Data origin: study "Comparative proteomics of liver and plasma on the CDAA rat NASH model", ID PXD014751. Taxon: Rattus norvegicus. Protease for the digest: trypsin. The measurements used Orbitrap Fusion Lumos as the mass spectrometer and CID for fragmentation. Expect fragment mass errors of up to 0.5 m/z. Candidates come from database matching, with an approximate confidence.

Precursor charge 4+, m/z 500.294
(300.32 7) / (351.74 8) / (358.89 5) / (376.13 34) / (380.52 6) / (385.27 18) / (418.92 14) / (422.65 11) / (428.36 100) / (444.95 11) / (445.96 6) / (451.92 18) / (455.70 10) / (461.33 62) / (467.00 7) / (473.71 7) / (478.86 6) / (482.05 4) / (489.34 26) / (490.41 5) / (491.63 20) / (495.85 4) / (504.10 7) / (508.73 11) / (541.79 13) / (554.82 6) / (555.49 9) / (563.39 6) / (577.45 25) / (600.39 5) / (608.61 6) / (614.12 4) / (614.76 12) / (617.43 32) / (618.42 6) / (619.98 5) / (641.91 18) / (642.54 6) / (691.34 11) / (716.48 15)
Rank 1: [TMT6plex]-K[TMT6plex]DAENHEVQLK[TMT6plex], probability 99%
PTMs: a TMT 6/10/11-plex tag on the N-terminus, a TMT 6/10/11-plex tag on K1 and a TMT 6/10/11-plex tag on K11; Molecular formula: C79[13C]12H151N20[15N]3O26; Calculated monoisotopic mass: 1997.1514 Da; Intensity explained: 70%; Bond coverage: 8 of 10; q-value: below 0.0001; Species: Rattus norvegicus; Measured neutral mass: 1997.147 Da
Marked peaks:
m/z 351.74: b2++
m/z 376.13: y1
m/z 428.36: b7+++
m/z 451.92: b4++
m/z 461.33: b8+++
m/z 489.34: y2
m/z 490.41: y2 13C
m/z 491.63: y6++
m/z 508.73: b5++
m/z 541.79: b10+++
m/z 577.45: b6++
m/z 600.39: y3-NH3
m/z 617.43: y3
m/z 618.42: y3 13C
m/z 641.91: b7++
m/z 691.34: b8++
m/z 716.48: y4